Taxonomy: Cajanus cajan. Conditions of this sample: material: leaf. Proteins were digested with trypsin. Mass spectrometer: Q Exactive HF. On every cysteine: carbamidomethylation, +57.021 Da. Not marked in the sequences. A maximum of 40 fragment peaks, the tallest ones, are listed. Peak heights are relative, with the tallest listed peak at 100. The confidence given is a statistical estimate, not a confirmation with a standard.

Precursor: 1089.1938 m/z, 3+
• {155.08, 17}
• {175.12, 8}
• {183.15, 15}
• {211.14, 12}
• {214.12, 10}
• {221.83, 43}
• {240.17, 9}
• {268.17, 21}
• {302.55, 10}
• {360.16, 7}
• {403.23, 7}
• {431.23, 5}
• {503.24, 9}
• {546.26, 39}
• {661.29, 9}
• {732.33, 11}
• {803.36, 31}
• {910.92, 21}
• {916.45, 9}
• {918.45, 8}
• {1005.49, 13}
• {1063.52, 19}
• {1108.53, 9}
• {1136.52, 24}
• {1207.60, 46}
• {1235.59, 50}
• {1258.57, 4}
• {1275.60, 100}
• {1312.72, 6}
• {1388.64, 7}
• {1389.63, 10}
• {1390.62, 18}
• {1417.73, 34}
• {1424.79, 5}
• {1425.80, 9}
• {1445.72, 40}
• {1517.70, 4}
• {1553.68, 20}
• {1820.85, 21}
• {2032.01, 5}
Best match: QLRPYMESMVPLPGIYDPDFIAANQEDR
Reliability: very strong, 98%
Modifications: none; Chemical formula: C145H221N37O45S2; Mass error: +0.4 ppm; Bond coverage: 14 of 27; From protein: inositol-3-phosphate synthase (KK1_020012, A0A151U8Z6); Species: Cajanus cajan; Observed mass: 3264.560 Da
Peak labels: y11 1275.60; b10 1235.59; a10 1207.60; b12 1445.72; PGIYD internal 546.26; a12 1417.73; y7 803.36; b9 1136.52; y16 1820.85; y16++ 910.92; LPG internal 268.17; y13 1553.68; y9 1063.52; y12 1390.62; PG internal 155.08; PL-CO internal 183.15; b8 1005.49; PL internal 211.14; y6 732.33; y8 916.45; a9 1108.53; y5 661.29; b8++ 503.24; y1 175.12; b7 918.45; PDF internal 360.16; FIAA internal 403.23; PGIY internal 431.23; y11-NH3 1258.57